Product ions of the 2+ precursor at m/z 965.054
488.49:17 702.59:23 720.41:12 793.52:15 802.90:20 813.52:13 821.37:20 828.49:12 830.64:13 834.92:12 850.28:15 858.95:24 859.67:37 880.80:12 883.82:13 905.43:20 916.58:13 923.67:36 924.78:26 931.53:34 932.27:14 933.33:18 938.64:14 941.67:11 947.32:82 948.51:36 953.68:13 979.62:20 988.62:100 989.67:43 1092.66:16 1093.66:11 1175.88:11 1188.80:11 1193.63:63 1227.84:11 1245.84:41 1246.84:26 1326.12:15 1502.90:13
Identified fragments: 488.49 -> y4+, 702.59 -> y6+ +TL, 830.64 -> y7+ +Q, 931.53 -> y8+ +T, 988.62 -> y9+ +G, 1188.80 -> y11+ +SI, 1245.84 -> y12+ +G, 802.90 -> y16++, 828.49 -> b9+, 941.67 -> b10+ +I, 1227.84 -> b13+ +GTQ, 813.52 -> y7-NH3+, 850.28 -> y17-H2O++, 923.67 -> b10-H2O+, 924.78 -> b10-H2O+ isotope, 989.67 -> y9+ isotope, 1246.84 -> y12+ isotope
Interpretation: IVLLGSTGSIGTQTLDVVR (99%)
Modifications: none; Formula: C84H149N23O28; Calculated mass: 1928.0942 Da; Matched intensity: 47%; Protein: 1-deoxy-D-xylulose 5-phosphate reductoisomerase (dxr, A0A1M6CBT1)

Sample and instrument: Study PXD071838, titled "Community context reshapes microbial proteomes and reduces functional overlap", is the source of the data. The digesting enzyme was trypsin. Frag. method: CID. Fragments were measured at unit resolution, so match them within 0.5 m/z.